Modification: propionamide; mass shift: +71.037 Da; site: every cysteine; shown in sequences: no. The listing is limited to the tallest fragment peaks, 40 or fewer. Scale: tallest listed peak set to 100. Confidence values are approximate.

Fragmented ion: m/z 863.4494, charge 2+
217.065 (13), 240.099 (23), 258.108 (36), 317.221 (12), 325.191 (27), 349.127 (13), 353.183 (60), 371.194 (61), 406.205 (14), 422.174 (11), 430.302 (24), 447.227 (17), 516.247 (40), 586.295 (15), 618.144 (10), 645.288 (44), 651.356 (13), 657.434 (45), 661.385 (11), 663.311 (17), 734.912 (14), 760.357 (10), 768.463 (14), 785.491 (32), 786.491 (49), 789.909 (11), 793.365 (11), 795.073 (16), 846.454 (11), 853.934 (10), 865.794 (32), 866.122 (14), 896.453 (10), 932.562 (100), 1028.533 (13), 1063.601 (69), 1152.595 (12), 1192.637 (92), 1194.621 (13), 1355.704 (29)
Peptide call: EQLYEMFQNILGIK (near certain)
Modifications: none
Calculated monoisotopic mass: 1724.8807 Da
Precursor error: +2.0 ppm
Explained intensity: 66%
Bond coverage: 9 of 13
Protein match: Calcium-dependent secretion activator 1 (CADPS, Q9ULU8)
Order not fixed by the main ion series: E1-Q2, N9-I10, G12-K14
Fragment assignments: 932.56 y8, 1192.64 y10, 1063.60 y9, 371.19 b3, 353.18 b3-H2O, 657.43 y6, 645.29 b5-H2O, 516.25 b4-H2O, 258.11 b2, 785.49 y7, 1355.70 y11, 430.30 y4, 240.10 b2-H2O, 663.31 b5, 768.46 y7-NH3, 317.22 y3, 789.91 y13-H2O(2+)

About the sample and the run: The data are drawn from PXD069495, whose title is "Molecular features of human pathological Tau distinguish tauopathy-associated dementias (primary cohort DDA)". Species sampled: Homo sapiens. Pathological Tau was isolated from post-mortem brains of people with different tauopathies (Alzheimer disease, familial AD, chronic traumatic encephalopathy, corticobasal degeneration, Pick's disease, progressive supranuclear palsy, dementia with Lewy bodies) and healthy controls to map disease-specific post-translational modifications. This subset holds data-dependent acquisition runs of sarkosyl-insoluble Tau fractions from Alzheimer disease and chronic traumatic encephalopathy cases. Conditions of this sample: material: cerebral cortex; clinical group: Alzheimer disease; extract: sarkosyl-insoluble fraction. Proteolysis: trypsin. Measurements were performed with timsTOF Pro as the instrument.